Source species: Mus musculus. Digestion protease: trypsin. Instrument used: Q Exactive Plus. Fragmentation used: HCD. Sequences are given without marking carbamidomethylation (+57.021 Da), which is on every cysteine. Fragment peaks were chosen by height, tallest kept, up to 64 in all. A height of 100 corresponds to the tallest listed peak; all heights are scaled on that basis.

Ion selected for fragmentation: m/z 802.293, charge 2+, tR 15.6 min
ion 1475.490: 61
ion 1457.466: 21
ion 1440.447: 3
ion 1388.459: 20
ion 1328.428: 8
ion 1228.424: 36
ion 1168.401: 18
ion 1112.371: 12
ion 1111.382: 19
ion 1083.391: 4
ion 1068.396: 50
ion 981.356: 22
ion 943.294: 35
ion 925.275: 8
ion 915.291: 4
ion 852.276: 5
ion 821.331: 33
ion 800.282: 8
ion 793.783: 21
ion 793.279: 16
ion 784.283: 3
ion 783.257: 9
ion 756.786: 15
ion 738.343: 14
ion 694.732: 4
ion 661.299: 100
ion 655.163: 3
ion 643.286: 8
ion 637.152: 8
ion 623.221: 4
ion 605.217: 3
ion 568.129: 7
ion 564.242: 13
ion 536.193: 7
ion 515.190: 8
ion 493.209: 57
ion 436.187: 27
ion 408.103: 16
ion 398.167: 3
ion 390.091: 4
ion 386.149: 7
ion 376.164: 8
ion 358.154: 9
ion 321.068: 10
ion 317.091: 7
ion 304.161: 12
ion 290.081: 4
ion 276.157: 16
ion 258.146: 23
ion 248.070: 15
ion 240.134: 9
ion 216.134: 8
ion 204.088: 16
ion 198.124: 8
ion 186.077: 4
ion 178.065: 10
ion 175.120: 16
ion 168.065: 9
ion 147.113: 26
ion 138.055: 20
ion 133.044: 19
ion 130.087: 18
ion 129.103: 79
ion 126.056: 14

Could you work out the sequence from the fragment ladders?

The neutral mass calculated from the precursor m/z 802.293 and charge 2+ is 1602.571 Da.

y ladder, starting at 19.018 for water plus a proton, read from the C-terminus:
y1 147.113: +128.095 = K
y2 276.157: +129.044 = E
y3 436.187: +160.030 = C(+57.02)
y4 493.209: +57.022 = G
y5 564.242: +71.033 = A
y6 661.299: +97.057 = P
y7 821.331: +160.032 = C(+57.02)
y8 981.356: +160.025 = C(+57.02)
y9 1068.396: +87.040 = S
y10 1228.424: +160.028 = C(+57.02)
y11 1388.459: +160.035 = C(+57.02)
y12 1475.490: +87.031 = S
Whole peptide (MH+) minus the last y ion: 128.09 = K

The b series is read from the N-terminus and starts from a proton (1.007):
b2 216.134: +215.127 = a gap that fits K + S (order open)
b3 376.164: +160.030 = C(+57.02)
b4 536.193: +160.029 = C(+57.02)
b5 623.221: +87.028 = S
b6 783.257: +160.036 = C(+57.02)
b7 943.294: +160.037 = C(+57.02)
b9 1111.382: +168.088 = a gap that fits A + P (order open)
b10 1168.401: +57.019 = G
b11 1328.428: +160.027 = C(+57.02)
b12 1457.466: +129.038 = E
How far from the last b ion to MH+ minus water? 128.10 = K

The spectrum is assigned to KSCCSCCPAGCEK, calculated mass 1602.572 Da.

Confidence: 99%
Peak assignments: [(661.299, "y6"), (129.103, "y1-H2O"), (1475.490, "y12"), (493.209, "y4"), (1068.396, "y9"), (1228.424, "y10"), (943.294, "b7"), (821.331, "y7"), (436.187, "y3"), (147.113, "y1"), (258.146, "y2-H2O"), (981.356, "y8"), (1457.466, "b12"), (793.783, "p-NH3 2+"), (1388.459, "y11"), (1111.382, "b9"), (133.044, "C(cam) immonium"), (130.087, "y1-NH3"), (1168.401, "b10"), (276.157, "y2"), (408.103, "int. SCC"), (793.279, "p-H2O 2+"), (248.070, "int. SC"), (564.242, "y5"), (321.068, "int. CC"), (358.154, "b3-H2O"), (783.257, "b6"), (643.286, "y6-H2O"), (376.164, "b3"), (1328.428, "b11"), (216.134, "b2"), (198.124, "b2-H2O"), (515.190, "int. PAGCE"), (925.275, "b7-H2O"), (536.193, "b4"), (386.149, "int. CPAG"), (568.129, "int. CCSC"), (915.291, "a7"), (694.732, "y11 2+"), (623.221, "b5"), (390.091, "int. SCC-H2O"), (290.081, "int. CE"), (1083.391, "a9"), (605.217, "b5-H2O"), (1440.447, "b12-NH3")]